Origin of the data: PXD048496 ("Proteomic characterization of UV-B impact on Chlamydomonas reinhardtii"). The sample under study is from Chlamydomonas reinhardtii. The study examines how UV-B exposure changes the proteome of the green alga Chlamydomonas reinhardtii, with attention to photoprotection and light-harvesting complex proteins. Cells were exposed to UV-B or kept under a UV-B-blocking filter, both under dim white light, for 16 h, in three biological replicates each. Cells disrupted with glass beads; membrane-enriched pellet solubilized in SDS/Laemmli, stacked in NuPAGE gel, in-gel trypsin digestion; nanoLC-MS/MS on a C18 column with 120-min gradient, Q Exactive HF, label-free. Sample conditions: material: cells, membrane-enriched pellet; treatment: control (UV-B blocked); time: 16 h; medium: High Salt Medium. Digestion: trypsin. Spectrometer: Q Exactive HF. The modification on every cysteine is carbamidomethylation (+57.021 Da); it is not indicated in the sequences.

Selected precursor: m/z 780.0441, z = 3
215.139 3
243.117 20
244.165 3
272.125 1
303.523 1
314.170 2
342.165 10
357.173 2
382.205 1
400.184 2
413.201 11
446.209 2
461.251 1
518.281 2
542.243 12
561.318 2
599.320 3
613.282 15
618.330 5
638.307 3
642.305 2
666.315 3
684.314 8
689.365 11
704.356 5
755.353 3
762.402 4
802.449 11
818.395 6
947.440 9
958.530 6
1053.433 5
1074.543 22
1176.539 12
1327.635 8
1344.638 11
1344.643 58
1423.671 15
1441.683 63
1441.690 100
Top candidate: [Acetyl]-AEVAEAAAAAPPATQENGEEITR [0.99]
Modifications: acetylation on the N-terminus; Formula: C97H156N28O39; Precursor error: +0.9 ppm; Intensity explained: 49%; Backbone bonds with an ion: 12 of 22; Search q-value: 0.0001; Protein match: Uncharacterized protein (CHLRE_06g278169v5, A8J927); Residues: 2-24; Protein's organism: Chlamydomonas reinhardtii; Neutral mass: 2337.110 Da
Fragment matches: internal IT (215.139); internal AEA (272.125); a3 (314.170); b3 (342.165); b4 (413.201); b5 (542.243); b6 (613.282); b7-H2O (666.315); b7 (684.314); y6 (704.356); b8 (755.353); y7 (818.395); y8 (947.440); y10 (1176.539); y12 (1344.638); y13-H2O (1423.671); y13 (1441.690)
Another precursor seems to contribute: ELIQDGVIAGGM[Oxidation]IPK, charge 2, m/z 778.92; its peaks: y2 (244.165); y6 (618.330); y7 (689.365); y8 (802.449); y10 (958.530)